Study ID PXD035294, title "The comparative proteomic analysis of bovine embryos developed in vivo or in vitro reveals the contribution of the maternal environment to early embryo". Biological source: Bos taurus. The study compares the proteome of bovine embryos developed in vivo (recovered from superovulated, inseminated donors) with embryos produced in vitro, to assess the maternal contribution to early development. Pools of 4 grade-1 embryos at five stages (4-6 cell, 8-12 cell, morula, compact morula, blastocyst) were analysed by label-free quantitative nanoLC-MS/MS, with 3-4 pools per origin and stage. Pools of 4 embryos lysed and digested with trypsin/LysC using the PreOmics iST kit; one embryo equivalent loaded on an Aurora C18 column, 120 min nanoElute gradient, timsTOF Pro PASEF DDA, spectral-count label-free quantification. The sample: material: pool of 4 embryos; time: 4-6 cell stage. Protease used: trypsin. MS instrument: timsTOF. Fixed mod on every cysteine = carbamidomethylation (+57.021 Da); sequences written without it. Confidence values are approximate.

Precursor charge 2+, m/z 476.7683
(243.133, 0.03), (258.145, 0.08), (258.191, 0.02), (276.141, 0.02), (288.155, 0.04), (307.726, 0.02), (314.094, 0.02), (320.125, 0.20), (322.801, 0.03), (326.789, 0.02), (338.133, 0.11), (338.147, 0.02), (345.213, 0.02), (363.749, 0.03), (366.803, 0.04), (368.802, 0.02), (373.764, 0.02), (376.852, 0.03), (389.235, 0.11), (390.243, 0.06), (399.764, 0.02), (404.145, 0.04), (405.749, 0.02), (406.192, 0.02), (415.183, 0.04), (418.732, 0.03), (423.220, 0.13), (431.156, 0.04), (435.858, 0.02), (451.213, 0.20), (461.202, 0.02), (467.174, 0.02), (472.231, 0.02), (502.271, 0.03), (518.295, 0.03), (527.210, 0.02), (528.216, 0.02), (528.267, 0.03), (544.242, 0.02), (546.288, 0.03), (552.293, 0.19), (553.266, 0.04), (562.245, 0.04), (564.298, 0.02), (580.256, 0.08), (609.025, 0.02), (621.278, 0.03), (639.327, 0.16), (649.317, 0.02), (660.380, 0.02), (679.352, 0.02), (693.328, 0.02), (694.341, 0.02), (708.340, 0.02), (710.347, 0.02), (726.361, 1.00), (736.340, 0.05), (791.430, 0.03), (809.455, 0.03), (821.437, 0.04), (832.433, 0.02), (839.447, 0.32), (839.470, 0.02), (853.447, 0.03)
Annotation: y3 +LEK at 389.235, y4 +Y at 552.293, y5 +S at 639.327, y6 +S at 726.361, y7 +L at 839.447, b5 at 564.298, y2-H2O at 258.145, y6-H2O at 708.340, y7-H2O at 821.437, b5-H2O at 546.288, internal LE at 243.133, internal LSS at 288.155, internal SSY at 338.133, internal YLE at 406.192, internal LSSY at 451.213
Suggested sequence: LLSSYLEK 0.99
Chemical formula: C44H73N9O14
Error: -5.9 ppm
Matched intensity: 59%
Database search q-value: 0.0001
Protein: dTMP kinase (DTYMK, F1MJB1)
Protein positions: 68-75
Residues the ladder does not order: L6-K8